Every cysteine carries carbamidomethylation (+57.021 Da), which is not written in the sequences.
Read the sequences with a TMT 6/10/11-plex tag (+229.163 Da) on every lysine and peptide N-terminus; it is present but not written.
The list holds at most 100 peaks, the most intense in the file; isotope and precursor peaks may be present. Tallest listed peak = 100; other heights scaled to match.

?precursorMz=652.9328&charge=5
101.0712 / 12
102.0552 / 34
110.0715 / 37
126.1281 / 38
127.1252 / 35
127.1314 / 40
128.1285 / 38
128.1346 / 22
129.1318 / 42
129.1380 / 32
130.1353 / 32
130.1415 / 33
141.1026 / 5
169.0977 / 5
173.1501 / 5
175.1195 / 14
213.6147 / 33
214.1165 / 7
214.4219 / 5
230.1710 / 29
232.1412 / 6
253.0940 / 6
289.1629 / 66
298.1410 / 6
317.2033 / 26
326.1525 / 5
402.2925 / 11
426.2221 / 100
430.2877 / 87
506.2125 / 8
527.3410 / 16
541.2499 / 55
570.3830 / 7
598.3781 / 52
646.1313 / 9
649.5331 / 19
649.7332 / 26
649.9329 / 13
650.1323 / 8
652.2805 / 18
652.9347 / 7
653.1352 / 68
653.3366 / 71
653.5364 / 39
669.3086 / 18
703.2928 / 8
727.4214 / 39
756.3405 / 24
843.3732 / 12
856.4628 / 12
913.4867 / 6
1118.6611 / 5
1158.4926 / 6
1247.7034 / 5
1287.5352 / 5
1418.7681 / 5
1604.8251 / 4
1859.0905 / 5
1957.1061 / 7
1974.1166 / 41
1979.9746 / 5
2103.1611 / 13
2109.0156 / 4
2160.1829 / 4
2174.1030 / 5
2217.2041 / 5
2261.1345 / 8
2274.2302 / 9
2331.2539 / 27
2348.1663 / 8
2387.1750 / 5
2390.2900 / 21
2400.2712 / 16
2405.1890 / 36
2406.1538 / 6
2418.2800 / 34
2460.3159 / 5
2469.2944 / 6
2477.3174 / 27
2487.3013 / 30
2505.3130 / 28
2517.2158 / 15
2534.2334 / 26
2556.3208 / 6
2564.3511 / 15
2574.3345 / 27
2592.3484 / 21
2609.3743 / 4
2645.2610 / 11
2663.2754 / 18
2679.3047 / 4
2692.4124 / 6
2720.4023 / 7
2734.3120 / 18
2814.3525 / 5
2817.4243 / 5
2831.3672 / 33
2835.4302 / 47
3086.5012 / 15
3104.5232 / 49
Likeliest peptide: SLPAEEGSSGKKDEGGGGSSSQDHGGR
Match confidence: 0.99
Error: +0.1 ppm; Intensity explained: 83%; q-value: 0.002; From protein: G patch domain-containing protein 8 (GPATCH8, Q9UKJ3); Protein's organism: Homo sapiens; Observed mass: 3259.628 Da
Matched peaks: 101.0712 imm(Q); 102.0552 imm(E); 110.0715 imm(H); 126.1281 reporter; 127.1252 reporter; 127.1314 reporter; 128.1285 reporter; 128.1346 reporter; 129.1318 reporter; 129.1380 reporter; 130.1353 reporter; 130.1415 reporter; 141.1026 int(PA-CO); 169.0977 int(PA); 175.1195 y1; 213.6147 y4^2; 214.1165 y4^2 isotope; 230.1710 cleaved tag; 232.1412 y2; 253.0940 int(DH); 289.1629 y3; 298.1410 int(PAE); 317.2033 b1; 326.1525 y6-H2O^2; 402.2925 a2; 426.2221 y4; 430.2877 b2; 527.3410 b3; 541.2499 y5; 570.3830 a4; 598.3781 b4; 649.5331 p-NH3^5; 649.7332 p-NH3^5 isotope; 649.9329 p-NH3^5 2nd isotope; 650.1323 p-NH3^5 3rd isotope; 652.9347 p^5; 669.3086 y6; 727.4214 b5; 756.3405 y7; 843.3732 y8; 856.4628 b6; 913.4867 b7; 1158.4926 y13; 1287.5352 y14; 1859.0905 b12; 1957.1061 b13-NH3; 1974.1166 b13; 2103.1611 b14; 2160.1829 b15; 2174.1030 y18; 2217.2041 b16; 2261.1345 y19; 2274.2302 b17; 2331.2539 b18; 2348.1663 y20; 2387.1750 y21-H2O; 2390.2900 a19; 2400.2712 b19-H2O; 2405.1890 y21; 2418.2800 b19; 2477.3174 a20; 2487.3013 b20-H2O; 2505.3130 b20; 2517.2158 y22-NH3; 2534.2334 y22; 2564.3511 a21; 2574.3345 b21-H2O; 2592.3484 b21; 2645.2610 y23-H2O; 2663.2754 y23; 2692.4124 a22; 2720.4023 b22; 2734.3120 y24; 2817.4243 b23-H2O; 2831.3672 y25; 2835.4302 b23

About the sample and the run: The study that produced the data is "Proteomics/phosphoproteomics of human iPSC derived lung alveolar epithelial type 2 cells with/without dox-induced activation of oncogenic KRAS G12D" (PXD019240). Sample origin: Homo sapiens. Conditions of this sample: strain: iPSC line with NKX2-1 GFP and SFTPC tdTomato reporters; material: iPSC-derived alveolar epithelial type 2 cells; genotype: doxycycline-inducible KRAS G12D in AAVS1; extract: whole proteome; tmt mix: doxycycline vs vehicle. Proteins were cut into peptides with trypsin. MS instrument: Q Exactive HF-X. The software merged each recognised isotope cluster into one peak at charge 1.